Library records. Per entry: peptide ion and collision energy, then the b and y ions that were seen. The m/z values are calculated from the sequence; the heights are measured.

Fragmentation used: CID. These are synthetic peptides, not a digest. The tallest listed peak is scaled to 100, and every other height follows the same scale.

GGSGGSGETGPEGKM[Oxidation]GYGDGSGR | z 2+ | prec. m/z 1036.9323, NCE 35
376.194/100.0 (y4+)
491.221/8.0 (y5+)
548.242/28.0 (y6+)
579.755/2.0 (b14++)
589.221/6.0 (b8+)
615.264/2.0 (y12++)
663.791/1.0 (y13++)
690.269/5.0 (b9+)
692.302/2.0 (y14++)
711.306/21.0 (y7+)
742.825/5.0 (y15++)
747.290/6.0 (b10+)
768.327/49.0 (y8+)
791.826/2.0 (b18++)
807.347/10.0 (y16++)
835.857/22.0 (y17++)
844.343/1.0 (b11+)
879.373/7.0 (y18++)
907.884/18.0 (y19++)
915.362/36.0 (y9+)
921.366/2.0 (b21++)
936.395/28.0 (y20++)
973.386/31.0 (b12+)
979.911/22.0 (y21++)
1008.422/9.0 (y22++)
1100.479/63.0 (y11+)
1158.502/21.0 (b14+)
1229.521/2.0 (y12+)
1305.538/10.0 (b15+)
1326.574/20.0 (y13+)
1362.559/3.0 (b16+)
1383.596/41.0 (y14+)
1484.643/33.0 (y15+)
1525.622/8.0 (b17+)
1582.644/2.0 (b18+)
1613.686/2.0 (y16+)
1670.708/5.0 (y17+)
1697.671/61.0 (b19+)
1841.724/1.0 (b21+)
1898.746/2.0 (b22+)

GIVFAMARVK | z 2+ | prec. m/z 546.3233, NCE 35
171.113/7.0 (b2+)
246.181/6.0 (y2+)
270.181/24.0 (b3+)
302.684/2.0 (y5++)
338.202/5.0 (y6++)
402.282/15.0 (y3+)
411.736/69.0 (y7++)
417.250/7.0 (b4+)
423.736/6.0 (b8++)
461.271/77.0 (y8++)
473.319/34.0 (y4+)
488.287/15.0 (b5+)
517.813/31.0 (y9++)
604.360/70.0 (y5+)
619.327/5.0 (b6+)
675.397/100.0 (y6+)
690.364/4.0 (b7+)
822.465/90.0 (y7+)
846.465/17.0 (b8+)
921.534/20.0 (y8+)
945.534/22.0 (b9+)

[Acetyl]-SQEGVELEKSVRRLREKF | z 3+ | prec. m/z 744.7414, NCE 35
258.108/6.5 (b2+)
387.151/6.5 (b3+)
444.173/13.0 (b4+)
502.809/2.2 (y7++)
521.756/4.3 (b9++)
543.241/8.7 (b5+)
552.343/4.3 (y8++)
579.325/13.0 (y4+)
595.859/6.5 (y9++)
614.806/2.2 (b11++)
659.907/43.5 (y10++)
672.284/4.3 (b6+)
692.409/4.3 (y5+)
724.428/23.9 (y11++)
770.908/2.2 (b13++)
780.970/34.8 (y12++)
827.450/8.7 (b14++)
845.492/52.2 (y13++)
848.510/2.2 (y6+)
895.026/13.0 (y14++)
905.500/21.7 (b15++)
923.536/100.0 (y15++)
988.058/65.2 (y16++)
1052.087/4.3 (y17++)

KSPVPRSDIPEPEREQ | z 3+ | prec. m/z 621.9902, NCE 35
216.134/3.3 (b2+)
329.661/2.2 (y5++)
432.220/2.2 (y3+)
434.238/7.7 (b8++)
442.709/9.9 (y7++)
490.780/3.3 (b9++)
499.251/1.1 (y8++)
539.306/2.2 (b10++)
600.281/2.2 (y10++)
603.828/4.4 (b11++)
652.354/4.4 (b12++)
658.315/17.6 (y5+)
726.857/9.9 (y12++)
776.392/3.3 (y13++)
787.358/1.1 (y6+)
824.918/100.0 (y14++)
859.447/20.9 (b15++)
867.468/1.1 (b8+)
868.434/59.3 (y15++)
884.411/8.8 (y7+)
980.552/3.3 (b9+)
997.495/9.9 (y8+)